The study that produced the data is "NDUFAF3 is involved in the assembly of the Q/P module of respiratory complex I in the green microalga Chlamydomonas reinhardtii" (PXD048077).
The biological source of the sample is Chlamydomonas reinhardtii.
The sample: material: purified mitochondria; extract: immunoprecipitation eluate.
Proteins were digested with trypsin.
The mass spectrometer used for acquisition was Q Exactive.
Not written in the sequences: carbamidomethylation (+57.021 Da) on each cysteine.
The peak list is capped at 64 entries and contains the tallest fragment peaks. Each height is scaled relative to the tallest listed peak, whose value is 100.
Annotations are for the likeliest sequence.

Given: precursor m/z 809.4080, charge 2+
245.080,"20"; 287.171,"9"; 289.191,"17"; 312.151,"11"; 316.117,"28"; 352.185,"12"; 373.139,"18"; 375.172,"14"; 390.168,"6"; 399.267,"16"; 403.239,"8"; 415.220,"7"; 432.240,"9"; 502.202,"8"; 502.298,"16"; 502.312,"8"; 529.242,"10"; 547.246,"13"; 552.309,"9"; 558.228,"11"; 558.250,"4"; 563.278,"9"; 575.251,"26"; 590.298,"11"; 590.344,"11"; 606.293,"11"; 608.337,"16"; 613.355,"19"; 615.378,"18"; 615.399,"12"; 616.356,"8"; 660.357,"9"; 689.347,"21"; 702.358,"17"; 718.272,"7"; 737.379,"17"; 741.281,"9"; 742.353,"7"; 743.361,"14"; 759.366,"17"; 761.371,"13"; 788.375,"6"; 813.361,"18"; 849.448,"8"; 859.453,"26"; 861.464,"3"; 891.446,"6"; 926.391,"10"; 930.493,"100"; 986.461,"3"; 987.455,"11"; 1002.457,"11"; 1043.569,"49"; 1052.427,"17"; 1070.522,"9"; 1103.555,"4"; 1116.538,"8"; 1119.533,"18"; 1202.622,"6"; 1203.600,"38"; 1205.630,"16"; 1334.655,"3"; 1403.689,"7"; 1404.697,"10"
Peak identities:
| m/z | ion |
|---|---|
| 930.493 | y9+ |
| 1043.569 | y10+ |
| 1203.600 | y11+ |
| 316.117 | ADE internal |
| 575.251 | b5+ |
| 859.453 | y8+ |
| 615.378 | y6+ |
| 702.358 | y13++ |
| 289.191 | y3+ |
| 759.366 | b7+ |
| 502.298 | y5+ |
| 1404.697 | y13+ isotope |
| 1116.538 | b10+ |
| 415.220 | b4+ |
| 1403.689 | y13+ |
Proposed peptide: TIAECLADELVNAAK
How sure: very strong, 99%
Lower-ranked matches: none
Modifications: only the fixed ones; Explained intensity: 42%; Cleavages seen: 8 of 14; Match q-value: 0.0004; From protein: Small ribosomal subunit protein uS7 domain-containing protein (CHLRE_06g290950v5, A0A2K3DQA6); Protein's organism: Chlamydomonas reinhardtii; Measured neutral mass: 1616.801 Da; Residues whose order the peaks leave open: T1-I2, A3-E4, D8-E9, V11-N12, A13-K15